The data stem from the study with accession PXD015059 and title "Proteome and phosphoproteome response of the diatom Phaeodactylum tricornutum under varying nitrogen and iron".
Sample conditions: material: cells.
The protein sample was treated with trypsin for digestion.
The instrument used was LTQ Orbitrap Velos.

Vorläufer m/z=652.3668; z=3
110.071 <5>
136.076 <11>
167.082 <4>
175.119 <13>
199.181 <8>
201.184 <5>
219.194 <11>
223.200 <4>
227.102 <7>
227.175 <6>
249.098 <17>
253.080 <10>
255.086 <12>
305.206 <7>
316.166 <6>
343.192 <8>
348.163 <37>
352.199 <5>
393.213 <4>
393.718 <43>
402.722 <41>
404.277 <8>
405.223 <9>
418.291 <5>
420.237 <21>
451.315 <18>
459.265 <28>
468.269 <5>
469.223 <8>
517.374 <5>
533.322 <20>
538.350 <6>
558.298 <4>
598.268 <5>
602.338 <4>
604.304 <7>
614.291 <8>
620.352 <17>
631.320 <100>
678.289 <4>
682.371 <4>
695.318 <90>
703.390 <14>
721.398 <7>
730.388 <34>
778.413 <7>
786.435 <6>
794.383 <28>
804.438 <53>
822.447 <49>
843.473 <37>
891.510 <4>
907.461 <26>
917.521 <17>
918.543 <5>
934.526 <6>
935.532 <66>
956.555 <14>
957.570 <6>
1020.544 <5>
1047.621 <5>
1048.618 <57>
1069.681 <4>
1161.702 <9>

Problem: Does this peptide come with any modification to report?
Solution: Affirmative: an iTRAQ 8-plex tag on the N-terminus and oxidation on M13.

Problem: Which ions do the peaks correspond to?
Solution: 175.119 -> y1, 199.181 -> internal LL-CO, 227.102 -> internal PE, 227.175 -> internal LL, 348.163 -> y5++, 405.223 -> y3-CH4SO, 420.237 -> b1, 469.223 -> y3, 533.322 -> b2, 598.268 -> y4, 602.338 -> b3-H2O, 620.352 -> b3, 631.320 -> y5-CH4SO, 678.289 -> y5-NH3, 695.318 -> y5, 703.390 -> b4-H2O, 721.398 -> b4, 730.388 -> y6-CH4SO, 794.383 -> y6, 804.438 -> b5-H2O, 822.447 -> b5, 843.473 -> y7-CH4SO, 907.461 -> y7, 917.521 -> b6-H2O, 935.532 -> b6, 956.555 -> y8-CH4SO, 1020.544 -> y8, 1048.618 -> b7, 1161.702 -> b8

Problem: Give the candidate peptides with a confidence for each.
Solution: [iTRAQ8plex]-DISTTLLIVPEFM[Oxidation]R
Match confidence: 99%
Runners-up: n/a

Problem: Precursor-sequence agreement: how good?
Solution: m/z (calc) = 652.3657; error = +1.7 ppm.